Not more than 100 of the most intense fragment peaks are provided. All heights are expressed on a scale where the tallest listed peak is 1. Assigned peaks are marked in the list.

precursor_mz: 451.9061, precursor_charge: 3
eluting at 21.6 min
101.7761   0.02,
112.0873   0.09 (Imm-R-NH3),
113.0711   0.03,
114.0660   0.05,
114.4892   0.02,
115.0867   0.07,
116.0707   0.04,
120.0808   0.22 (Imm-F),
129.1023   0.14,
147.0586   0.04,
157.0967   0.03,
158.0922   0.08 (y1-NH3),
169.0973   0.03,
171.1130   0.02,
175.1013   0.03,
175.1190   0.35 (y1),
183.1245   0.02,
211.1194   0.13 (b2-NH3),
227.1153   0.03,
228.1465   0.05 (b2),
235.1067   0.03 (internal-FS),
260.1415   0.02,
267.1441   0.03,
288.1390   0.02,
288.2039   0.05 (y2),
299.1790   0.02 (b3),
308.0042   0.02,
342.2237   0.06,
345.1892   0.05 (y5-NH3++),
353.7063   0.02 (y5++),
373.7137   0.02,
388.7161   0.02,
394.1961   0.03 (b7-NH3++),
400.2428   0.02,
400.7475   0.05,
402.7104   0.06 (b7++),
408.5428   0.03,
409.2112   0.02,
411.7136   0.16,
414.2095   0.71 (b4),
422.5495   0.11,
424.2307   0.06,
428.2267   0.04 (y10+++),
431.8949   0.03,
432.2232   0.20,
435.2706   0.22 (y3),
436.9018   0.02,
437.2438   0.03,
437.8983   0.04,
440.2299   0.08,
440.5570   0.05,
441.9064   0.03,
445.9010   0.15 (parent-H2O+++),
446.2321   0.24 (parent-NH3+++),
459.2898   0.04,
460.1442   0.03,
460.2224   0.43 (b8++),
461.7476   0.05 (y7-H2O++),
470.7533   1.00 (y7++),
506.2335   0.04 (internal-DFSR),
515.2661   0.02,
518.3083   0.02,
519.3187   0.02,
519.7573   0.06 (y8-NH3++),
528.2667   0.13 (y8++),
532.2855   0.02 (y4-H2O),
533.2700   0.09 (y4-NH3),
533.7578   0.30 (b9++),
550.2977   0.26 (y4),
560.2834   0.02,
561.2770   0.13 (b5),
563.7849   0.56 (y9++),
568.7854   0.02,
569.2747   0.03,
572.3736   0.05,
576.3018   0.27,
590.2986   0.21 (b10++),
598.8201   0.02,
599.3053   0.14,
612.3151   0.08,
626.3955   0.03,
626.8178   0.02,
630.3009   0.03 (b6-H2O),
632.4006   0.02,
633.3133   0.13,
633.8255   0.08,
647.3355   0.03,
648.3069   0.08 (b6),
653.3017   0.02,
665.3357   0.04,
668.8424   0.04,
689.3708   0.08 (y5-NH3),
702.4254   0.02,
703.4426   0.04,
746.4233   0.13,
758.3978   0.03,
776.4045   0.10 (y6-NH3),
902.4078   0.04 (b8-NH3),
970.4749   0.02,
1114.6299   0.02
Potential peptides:
#1 ARADFSRDFLR, 99%
Elemental formula: C59H92N20O17
Theoretical neutral mass: 1352.6949 Da
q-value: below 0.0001
Protein match: Methylmalonyl-CoA mutase (Amuc_1984, B2UNS9)
Taxon: Akkermansia muciniphila
Order not shown by the fragments: none

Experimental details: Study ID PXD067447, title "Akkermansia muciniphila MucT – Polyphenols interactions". Species sampled: Akkermansia muciniphila ATCC BAA-835. Sample details: strain: MucT (ATCC BAA-835); material: cells; medium: basal medium; treatment: vehicle control; time: 21 h. The proteins had been digested by trypsin. These are HCD spectra acquired on Orbitrap Exploris 480.